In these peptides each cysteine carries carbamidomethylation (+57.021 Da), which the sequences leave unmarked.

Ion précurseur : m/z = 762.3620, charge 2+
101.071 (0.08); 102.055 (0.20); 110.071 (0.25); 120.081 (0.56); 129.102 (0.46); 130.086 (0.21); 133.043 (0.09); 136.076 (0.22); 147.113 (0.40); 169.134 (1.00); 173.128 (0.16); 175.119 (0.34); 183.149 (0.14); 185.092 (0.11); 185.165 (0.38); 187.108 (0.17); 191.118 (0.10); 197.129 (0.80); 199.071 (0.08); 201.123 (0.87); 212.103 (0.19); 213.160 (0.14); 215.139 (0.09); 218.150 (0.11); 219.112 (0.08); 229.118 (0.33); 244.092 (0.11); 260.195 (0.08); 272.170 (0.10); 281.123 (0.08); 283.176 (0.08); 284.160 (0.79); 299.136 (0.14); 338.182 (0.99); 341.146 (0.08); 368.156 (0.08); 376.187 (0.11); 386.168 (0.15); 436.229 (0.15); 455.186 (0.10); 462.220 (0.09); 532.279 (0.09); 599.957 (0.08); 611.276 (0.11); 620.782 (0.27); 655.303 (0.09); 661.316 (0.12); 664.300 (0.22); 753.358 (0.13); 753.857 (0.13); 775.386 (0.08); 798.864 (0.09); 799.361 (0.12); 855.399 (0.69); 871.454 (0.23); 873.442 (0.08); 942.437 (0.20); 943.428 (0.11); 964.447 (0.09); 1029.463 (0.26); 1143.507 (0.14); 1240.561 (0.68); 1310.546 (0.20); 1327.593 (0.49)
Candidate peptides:
* PVSPNSSPFGTDYR | 0.99
Elemental formula: C67H98N18O23
Precursor mass error: +2.8 ppm
Explained intensity: 58%
Order taken from the database: P1-V2, P8-F9, G10-D12
Matched peaks:
ion	m/z
imm(F)	120.081
imm(Y)	136.076
a2	169.134
y1	175.119
internal SP	185.092
internal VS	187.108
b2	197.129
internal PN	212.103
internal SPN-H2O	281.123
b3	284.160
internal SPN	299.136
y2	338.182
internal SPNS	386.168
y5	611.276
y11++	620.782
y12++	664.300
parent-H2O++	753.358
parent-H2O++ 13C	753.857
y7	855.399
y8	942.437
y9	1029.463
y10	1143.507
y11	1240.561
y12	1327.593

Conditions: Organisms in this study: Homo sapiens and Mus musculus. Digestion of the proteins employed trypsin. Fragment spectra were generated by HCD and measured on Q Exactive.